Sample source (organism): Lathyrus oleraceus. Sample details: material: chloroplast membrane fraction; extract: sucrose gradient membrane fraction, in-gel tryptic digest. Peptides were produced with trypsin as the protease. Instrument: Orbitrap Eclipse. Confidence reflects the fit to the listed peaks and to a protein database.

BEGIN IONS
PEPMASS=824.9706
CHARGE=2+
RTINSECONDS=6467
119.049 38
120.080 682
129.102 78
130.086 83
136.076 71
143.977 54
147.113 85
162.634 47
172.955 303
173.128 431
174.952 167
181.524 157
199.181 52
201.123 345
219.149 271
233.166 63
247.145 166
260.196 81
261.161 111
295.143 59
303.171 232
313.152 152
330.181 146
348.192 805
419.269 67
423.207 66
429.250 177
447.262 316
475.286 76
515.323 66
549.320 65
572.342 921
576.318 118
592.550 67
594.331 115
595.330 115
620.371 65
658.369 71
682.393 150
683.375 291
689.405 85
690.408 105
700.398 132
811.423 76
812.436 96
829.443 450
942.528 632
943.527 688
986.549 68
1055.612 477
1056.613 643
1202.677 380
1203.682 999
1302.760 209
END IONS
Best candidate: SLFVFLIEQPSQLK
P(correct): 0.99
Modifications: none | Formula: C79H125N17O21 | Monoisotopic mass: 1647.9236 Da | Bond coverage: 11 of 13 | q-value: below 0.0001 | Protein's organism: Pisum sativum | Order not shown by the fragments: S1-L2, S11-Q12
Peak annotations: immonium F = 120.080, y1-18 = 129.102, y1-17 = 130.086, y1 = 147.113, a2 = 173.128, b2 = 201.123, internal-FV-28 = 219.149, internal-LF-28 = 233.166, internal-FV = 247.145, y2 = 260.196, internal-LF = 261.161, internal-QPS-18 = 295.143, internal-QPS = 313.152, b3-18 = 330.181, b3 = 348.192, a4 = 419.269, b4-18 = 429.250, b4 = 447.262, y4 = 475.286, y5 = 572.342, b5-18 = 576.318, b5 = 594.331, y6-18 = 682.393, y6-17 = 683.375, b6-18 = 689.405, y6 = 700.398, y7-18 = 811.423, y7 = 829.443, y8 = 942.528, y8 isotope = 943.527, y9 = 1055.612, y10 = 1202.677